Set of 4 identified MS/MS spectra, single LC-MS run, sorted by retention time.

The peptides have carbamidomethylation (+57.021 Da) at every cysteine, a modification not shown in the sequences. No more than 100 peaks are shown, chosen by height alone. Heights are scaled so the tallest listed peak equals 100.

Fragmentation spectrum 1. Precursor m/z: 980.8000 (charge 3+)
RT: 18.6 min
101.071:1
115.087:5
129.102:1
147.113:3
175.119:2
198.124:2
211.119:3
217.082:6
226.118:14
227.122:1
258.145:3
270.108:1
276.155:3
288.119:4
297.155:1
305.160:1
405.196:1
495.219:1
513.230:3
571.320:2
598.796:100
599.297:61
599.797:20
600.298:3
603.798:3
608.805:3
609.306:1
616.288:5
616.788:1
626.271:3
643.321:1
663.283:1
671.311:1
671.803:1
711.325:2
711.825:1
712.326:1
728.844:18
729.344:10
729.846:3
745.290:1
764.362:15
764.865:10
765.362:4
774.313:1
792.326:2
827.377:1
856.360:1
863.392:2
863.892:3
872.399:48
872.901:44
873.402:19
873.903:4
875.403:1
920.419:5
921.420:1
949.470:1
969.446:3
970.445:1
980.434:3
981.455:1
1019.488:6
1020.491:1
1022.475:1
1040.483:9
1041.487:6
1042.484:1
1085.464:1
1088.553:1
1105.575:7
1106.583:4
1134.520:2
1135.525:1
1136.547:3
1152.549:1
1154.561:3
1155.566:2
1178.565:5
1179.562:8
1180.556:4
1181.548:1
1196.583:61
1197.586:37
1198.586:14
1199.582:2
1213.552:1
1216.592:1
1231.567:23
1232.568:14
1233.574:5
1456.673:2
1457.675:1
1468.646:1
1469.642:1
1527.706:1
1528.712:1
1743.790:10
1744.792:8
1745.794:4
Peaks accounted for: 101.071: imm Q | 129.102: y1-H2O | 147.113: y1 | 258.145: y2-H2O | 270.108: int. TDA-H2O | 276.155: y2 | 288.119: int. TDA | 297.155: int. APQ | 405.196: y3 | 616.288: y10 2+ | 616.788: y10 2+ isotope | 663.283: y5 | 671.311: y11-H2O 2+ | 671.803: y11-NH3 2+ | 728.844: y12 2+ | 729.344: y12 2+ isotope | 729.846: y12 2+ 2nd isotope | 764.362: y13 2+ | 764.865: y13 2+ isotope | 765.362: y13 2+ 2nd isotope | 774.313: y6-H2O | 792.326: y6 | 863.392: y15-H2O 2+ | 863.892: y15-NH3 2+ | 872.399: y15 2+ | 872.901: y15 2+ isotope | 873.402: y15 2+ 2nd isotope | 873.903: y15 2+ 3rd isotope | 920.419: y7 | 921.420: y7 isotope | 1019.488: y8 | 1020.491: y8 isotope | 1134.520: y9 | 1135.525: y9 isotope | 1213.552: y10-H2O | 1231.567: y10 | 1232.568: y10 isotope | 1233.574: y10 2nd isotope | 1456.673: y12 | 1457.675: y12 isotope | 1527.706: y13 | 1528.712: y13 isotope | 1743.790: y15 | 1744.792: y15 isotope | 1745.794: y15 2nd isotope
Rank 1: KQTSGM(ox)EYKKTDAPQPDVKEEEEEK
Reliability: probable
Could also be: -

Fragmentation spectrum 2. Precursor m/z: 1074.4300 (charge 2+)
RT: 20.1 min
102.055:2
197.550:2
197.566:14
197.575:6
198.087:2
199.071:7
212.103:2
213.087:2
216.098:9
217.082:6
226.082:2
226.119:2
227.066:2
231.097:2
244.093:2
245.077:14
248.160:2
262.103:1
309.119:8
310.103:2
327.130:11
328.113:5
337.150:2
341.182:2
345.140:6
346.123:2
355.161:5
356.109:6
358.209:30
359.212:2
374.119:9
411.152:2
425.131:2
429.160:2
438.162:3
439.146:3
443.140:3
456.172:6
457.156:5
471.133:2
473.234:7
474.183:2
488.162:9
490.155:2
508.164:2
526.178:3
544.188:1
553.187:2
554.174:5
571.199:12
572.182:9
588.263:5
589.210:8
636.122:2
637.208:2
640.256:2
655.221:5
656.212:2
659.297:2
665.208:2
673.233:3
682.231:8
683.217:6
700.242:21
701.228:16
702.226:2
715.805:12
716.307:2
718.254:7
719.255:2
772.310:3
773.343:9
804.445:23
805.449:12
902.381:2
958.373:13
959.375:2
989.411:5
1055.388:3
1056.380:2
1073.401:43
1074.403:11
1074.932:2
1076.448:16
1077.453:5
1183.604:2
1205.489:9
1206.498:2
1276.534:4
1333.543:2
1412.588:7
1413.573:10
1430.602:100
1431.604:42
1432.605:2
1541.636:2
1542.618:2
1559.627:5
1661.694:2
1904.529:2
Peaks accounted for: 102.055: imm E | 198.087: int. NT-H2O | 212.103: int. PN | 213.087: int. DP | 216.098: int. NT | 217.082: a2 | 226.082: int. EN-H2O | 226.119: int. PGA | 227.066: b2-H2O | 231.097: int. TE | 244.093: int. EN | 245.077: b2 | 327.130: int. DPN | 328.113: int. DDP | 341.182: y3-NH3 | 345.140: int. ENT | 346.123: a3 | 355.161: int. EPGA | 356.109: b3-H2O | 358.209: y3 | 359.212: y3 isotope | 374.119: b3 | 471.133: b4-NH3 | 473.234: y4 | 474.183: int. EENT | 488.162: b4 | 571.199: b5-H2O | 572.182: b5-NH3 | 588.263: y5 | 589.210: b5 | 659.297: y6 | 700.242: b6-H2O | 701.228: b6-NH3 | 702.226: b6-NH3 isotope | 715.805: y14 2+ | 716.307: y14 2+ isotope | 718.254: b6 | 719.255: b6 isotope | 773.343: y7 | 902.381: y8 | 989.411: y9 | 1055.388: b10-NH3 | 1076.448: y10 | 1077.453: y10 isotope | 1205.489: y11 | 1206.498: y11 isotope | 1276.534: y12 | 1333.543: y13 | 1412.588: y14-H2O | 1413.573: y14-NH3 | 1430.602: y14 | 1431.604: y14 isotope | 1432.605: y14 2nd isotope | 1541.636: y15-H2O | 1542.618: y15-NH3
Rank 1: N(deam)EENTEPGAESSENADDPNK
Reliability: probable
Could also be: -

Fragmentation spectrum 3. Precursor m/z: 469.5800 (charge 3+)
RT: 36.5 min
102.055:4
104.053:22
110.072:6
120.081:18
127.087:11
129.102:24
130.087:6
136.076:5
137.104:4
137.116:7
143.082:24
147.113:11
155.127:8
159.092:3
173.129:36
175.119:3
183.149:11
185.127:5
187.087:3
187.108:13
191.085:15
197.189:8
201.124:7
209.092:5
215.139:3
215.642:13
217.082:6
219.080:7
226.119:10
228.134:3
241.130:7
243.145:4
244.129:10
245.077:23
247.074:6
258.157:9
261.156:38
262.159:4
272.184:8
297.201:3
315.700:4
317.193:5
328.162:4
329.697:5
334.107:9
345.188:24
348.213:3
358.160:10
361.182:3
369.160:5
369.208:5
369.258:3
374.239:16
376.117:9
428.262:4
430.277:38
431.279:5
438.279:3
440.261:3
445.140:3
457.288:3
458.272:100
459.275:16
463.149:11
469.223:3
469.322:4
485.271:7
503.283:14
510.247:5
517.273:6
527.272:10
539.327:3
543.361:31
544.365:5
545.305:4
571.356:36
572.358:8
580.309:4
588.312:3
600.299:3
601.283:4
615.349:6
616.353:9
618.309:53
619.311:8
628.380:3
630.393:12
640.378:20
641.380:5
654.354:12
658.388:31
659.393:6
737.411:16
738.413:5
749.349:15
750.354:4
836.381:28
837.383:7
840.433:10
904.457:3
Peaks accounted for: 102.055: imm E | 104.053: imm M | 129.102: y1-H2O | 130.087: y1-NH3 | 147.113: y1 | 173.129: int. SL-CO | 191.085: int. SM-CO | 201.124: int. SL | 217.082: int. DE-CO | 219.080: int. SM | 228.134: int. IN | 241.130: b2-NH3 | 243.145: y2-H2O | 244.129: y2-NH3 | 245.077: int. DE | 247.074: int. MD | 258.157: b2 | 261.156: y2 | 262.159: y2 isotope | 317.193: a3 | 328.162: b3-NH3 | 329.697: b6 2+ | 334.107: int. SMD | 345.188: b3 | 358.160: int. DEI | 374.239: y3 | 376.117: int. MDE | 430.277: a4 | 431.279: a4 isotope | 440.261: b4-H2O | 458.272: b4 | 459.275: b4 isotope | 463.149: int. SMDE | 485.271: y4-H2O | 503.283: y4 | 543.361: a5 | 544.365: a5 isotope | 571.356: b5 | 572.358: b5 isotope | 600.299: y5-H2O | 601.283: y5-NH3 | 618.309: y5 | 619.311: y5 isotope | 630.393: a6 | 640.378: b6-H2O | 641.380: b6-H2O isotope | 658.388: b6 | 659.393: b6 isotope | 749.349: y6 | 750.354: y6 isotope | 836.381: y7 | 837.383: y7 isotope | 904.457: b8
Rank 1: TRSLISMDEINK
Reliability: confident
Could also be: -

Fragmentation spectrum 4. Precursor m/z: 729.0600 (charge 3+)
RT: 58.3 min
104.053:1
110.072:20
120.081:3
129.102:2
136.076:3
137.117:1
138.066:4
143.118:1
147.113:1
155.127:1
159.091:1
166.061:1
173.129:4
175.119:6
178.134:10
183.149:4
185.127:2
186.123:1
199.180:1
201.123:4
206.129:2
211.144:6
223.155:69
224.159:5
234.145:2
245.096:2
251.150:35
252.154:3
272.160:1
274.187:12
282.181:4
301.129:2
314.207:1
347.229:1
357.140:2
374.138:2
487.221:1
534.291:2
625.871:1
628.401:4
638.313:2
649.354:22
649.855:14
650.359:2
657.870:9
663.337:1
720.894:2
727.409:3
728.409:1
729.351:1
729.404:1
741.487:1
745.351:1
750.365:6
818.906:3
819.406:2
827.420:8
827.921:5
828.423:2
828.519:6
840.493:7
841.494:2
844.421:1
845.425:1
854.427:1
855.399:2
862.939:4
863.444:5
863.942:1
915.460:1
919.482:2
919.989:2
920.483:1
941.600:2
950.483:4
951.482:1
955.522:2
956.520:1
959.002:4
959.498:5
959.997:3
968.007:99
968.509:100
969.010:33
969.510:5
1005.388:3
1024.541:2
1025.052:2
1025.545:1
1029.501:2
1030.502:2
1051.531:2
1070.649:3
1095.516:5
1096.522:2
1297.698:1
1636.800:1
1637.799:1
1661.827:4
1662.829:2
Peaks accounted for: 110.072: imm H | 159.091: imm W | 175.119: y1 | 183.149: int. IP-CO | 185.127: int. LA | 211.144: int. IP | 223.155: a2 | 224.159: a2 isotope | 251.150: b2 | 252.154: b2 isotope | 274.187: y2 | 282.181: int. PLA | 357.140: int. PGSD | 649.354: y10 2+ | 649.855: y10 2+ isotope | 650.359: y10 2+ 2nd isotope | 727.409: y6 | 728.409: y6 isotope | 818.906: y14-NH3 2+ | 819.406: y14-NH3 2+ isotope | 827.420: y14 2+ | 827.921: y14 2+ isotope | 828.423: y14 2+ 2nd isotope | 840.493: y7 | 841.494: y7 isotope | 854.427: y15-NH3 2+ | 862.939: y15 2+ | 863.444: y15 2+ isotope | 863.942: y15 2+ 2nd isotope | 919.482: y16 2+ | 919.989: y16 2+ isotope | 920.483: y16 2+ 2nd isotope | 955.522: y8 | 956.520: y8 isotope | 959.002: y17-H2O 2+ | 959.498: y17-NH3 2+ | 959.997: y17-NH3 2+ isotope | 968.007: y17 2+ | 968.509: y17 2+ isotope | 969.010: y17 2+ 2nd isotope | 969.510: y17 2+ 3rd isotope | 1024.541: y18 2+ | 1025.052: y18 2+ isotope | 1025.545: y18 2+ 2nd isotope | 1297.698: y10 | 1636.800: y14-NH3 | 1637.799: y14-NH3 isotope
Rank 1: HIPLAPGSDWRDLPNIEVR
Reliability: probable
Could also be: -

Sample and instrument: Species: Homo sapiens. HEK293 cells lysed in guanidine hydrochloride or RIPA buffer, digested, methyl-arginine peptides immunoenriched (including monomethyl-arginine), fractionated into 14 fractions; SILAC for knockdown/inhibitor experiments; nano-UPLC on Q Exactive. Enzyme: trypsin. Fragmentation used: HCD.